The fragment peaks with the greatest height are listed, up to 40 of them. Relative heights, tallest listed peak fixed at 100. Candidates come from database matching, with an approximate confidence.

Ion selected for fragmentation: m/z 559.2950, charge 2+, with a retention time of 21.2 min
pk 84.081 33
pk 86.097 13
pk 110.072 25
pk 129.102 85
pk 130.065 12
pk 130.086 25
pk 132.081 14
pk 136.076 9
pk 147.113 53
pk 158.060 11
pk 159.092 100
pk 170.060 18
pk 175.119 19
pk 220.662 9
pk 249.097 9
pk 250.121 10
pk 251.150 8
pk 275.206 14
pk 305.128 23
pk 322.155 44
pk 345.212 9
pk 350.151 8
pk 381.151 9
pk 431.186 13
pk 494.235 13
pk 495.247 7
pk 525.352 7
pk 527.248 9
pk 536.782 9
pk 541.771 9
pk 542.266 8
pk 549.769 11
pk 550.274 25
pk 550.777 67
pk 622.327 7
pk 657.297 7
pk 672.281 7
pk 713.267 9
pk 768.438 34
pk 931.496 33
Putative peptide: WYNEHLKK (99%)
Theoretical neutral mass: 1116.5716 Da
Precursor mass error: +3.4 ppm
Intensity explained: 71%
Backbone bonds with an ion: 5 of 7
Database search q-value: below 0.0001
Taxon: Homo sapiens
Fragment annotation: 84.081 is immonium K-NH3; 86.097 is immonium L/I; 110.072 is immonium H; 129.102 is y1-H2O; 130.086 is y1-NH3; 136.076 is immonium Y; 147.113 is y1; 159.092 is immonium W; 251.150 is int(HL); 275.206 is y2; 322.155 is a2; 350.151 is b2; 381.151 is int(NEH); 494.235 is int(NEHL); 525.352 is y4; 550.777 is precursor-NH3²⁺; 713.267 is b5-NH3; 768.438 is y6; 931.496 is y7

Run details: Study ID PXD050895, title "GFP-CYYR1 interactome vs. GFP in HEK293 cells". In terms of species, the sample is from Homo sapiens. Sample details: strain: HEK293; material: cell lysate; extract: GFP-Trap affinity pull-down. The proteins had been digested by trypsin. Instrument: Q Exactive HF-X (fragmentation by HCD).